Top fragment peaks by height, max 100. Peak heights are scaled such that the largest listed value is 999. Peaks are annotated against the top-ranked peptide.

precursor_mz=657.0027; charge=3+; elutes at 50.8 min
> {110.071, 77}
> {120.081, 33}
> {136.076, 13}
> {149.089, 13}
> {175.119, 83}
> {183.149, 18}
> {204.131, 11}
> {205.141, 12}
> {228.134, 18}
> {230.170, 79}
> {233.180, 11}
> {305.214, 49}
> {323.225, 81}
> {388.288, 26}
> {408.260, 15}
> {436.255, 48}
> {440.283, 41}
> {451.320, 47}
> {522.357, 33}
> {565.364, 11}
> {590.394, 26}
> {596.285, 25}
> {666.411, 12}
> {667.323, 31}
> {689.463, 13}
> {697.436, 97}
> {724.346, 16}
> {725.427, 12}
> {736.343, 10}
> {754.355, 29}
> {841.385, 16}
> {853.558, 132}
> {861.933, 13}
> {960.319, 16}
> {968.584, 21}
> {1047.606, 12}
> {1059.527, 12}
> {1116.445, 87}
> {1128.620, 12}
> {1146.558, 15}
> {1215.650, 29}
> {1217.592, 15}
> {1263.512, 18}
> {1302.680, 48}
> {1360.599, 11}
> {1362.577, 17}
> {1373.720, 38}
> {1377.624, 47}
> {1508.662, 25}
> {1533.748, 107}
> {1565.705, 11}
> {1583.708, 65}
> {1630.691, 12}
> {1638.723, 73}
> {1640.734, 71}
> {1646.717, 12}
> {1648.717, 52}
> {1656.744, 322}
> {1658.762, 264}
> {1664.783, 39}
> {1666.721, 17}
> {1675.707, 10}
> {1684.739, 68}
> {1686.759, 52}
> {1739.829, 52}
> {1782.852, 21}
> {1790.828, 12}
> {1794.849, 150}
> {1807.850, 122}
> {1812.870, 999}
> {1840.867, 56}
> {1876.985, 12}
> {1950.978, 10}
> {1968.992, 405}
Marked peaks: 175.119 = y1; 853.558 = y4; 968.584 = y5; 1128.620 = y6; 1215.650 = y7; 1302.680 = y8; 1373.720 = y9; 1533.748 = y10; 436.255 = b1; 596.285 = b2; 667.323 = b3; 754.355 = b4; 841.385 = b5; 1116.445 = b7; 1263.512 = b8; 1362.577 = b9; 590.394 = y2-NH3; 689.463 = y3-NH3; 736.343 = b4-H2O; 408.260 = a1; 1968.992 = parent; 120.081 = imm(F); 305.214 = intact tag
Call: (tmtpro)-MC(cam)ASSC(cam)DFVK(tmtpro)R
Confidence: 99%
Lower-ranked matches: none
PTMs: a TMTpro tag on the N-terminus, carbamidomethylation on C2, carbamidomethylation on C6 and a TMTpro tag on K10 | Elemental formula: C70[13C]14H139N19[15N]4O24S3 | Monoisotopic mass: 1967.9877 Da | Precursor mass error: -0.7 ppm | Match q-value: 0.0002 | Protein: Lymphocyte antigen 6H (Ly6h, F1LNW6) | Residues: 253-263 | Protein's organism: Rattus norvegicus

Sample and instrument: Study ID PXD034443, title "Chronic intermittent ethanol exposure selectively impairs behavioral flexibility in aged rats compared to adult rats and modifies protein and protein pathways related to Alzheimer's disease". Material from Rattus norvegicus was analysed. Sample details: material: hippocampus; time: young adult (8 weeks old at start); tmt mix: ethanol gavage and water gavage rats; fraction: 9. Digestion protease: trypsin. Measured on Q Exactive HF.